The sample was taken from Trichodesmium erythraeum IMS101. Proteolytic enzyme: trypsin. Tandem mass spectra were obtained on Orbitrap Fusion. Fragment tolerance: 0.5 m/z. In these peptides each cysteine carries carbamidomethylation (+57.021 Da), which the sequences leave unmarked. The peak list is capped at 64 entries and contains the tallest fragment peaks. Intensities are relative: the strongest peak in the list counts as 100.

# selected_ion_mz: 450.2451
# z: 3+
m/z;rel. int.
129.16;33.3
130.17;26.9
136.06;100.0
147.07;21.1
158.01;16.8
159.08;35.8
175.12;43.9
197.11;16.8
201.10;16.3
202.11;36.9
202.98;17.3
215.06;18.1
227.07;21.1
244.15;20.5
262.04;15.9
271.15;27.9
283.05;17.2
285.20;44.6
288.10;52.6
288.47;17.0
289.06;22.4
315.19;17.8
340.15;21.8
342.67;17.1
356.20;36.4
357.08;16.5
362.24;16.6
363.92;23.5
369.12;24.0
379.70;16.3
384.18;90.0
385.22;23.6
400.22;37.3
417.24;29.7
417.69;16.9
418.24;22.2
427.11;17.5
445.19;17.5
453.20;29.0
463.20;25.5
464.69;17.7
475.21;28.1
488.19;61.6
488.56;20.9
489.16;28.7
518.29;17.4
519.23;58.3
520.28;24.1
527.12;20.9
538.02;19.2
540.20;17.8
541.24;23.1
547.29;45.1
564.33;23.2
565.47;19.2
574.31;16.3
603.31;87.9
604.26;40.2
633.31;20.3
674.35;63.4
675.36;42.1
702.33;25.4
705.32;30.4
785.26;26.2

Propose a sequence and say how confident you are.
KGVVYQADAELR (0.99)

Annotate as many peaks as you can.
m/z 136.06: imm(Y)
m/z 175.12: y1
m/z 271.15: y2-NH3
m/z 285.20: b3
m/z 288.10: y2
m/z 384.18: b4
m/z 385.22: b4 M+1
m/z 417.24: y3
m/z 488.19: y4
m/z 547.29: b5
m/z 603.31: y5
m/z 604.26: y5 M+1
m/z 674.35: y6

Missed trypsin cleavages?
No cut occurred after K1, so the count is 1.

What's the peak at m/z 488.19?
The ion y4 gives the peak at m/z 488.19; it corresponds to the last 4 residues (AELR), charge 1+.

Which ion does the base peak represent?
The ion observed at m/z 136.06 is imm(Y). It represents the immonium ion of tyrosine.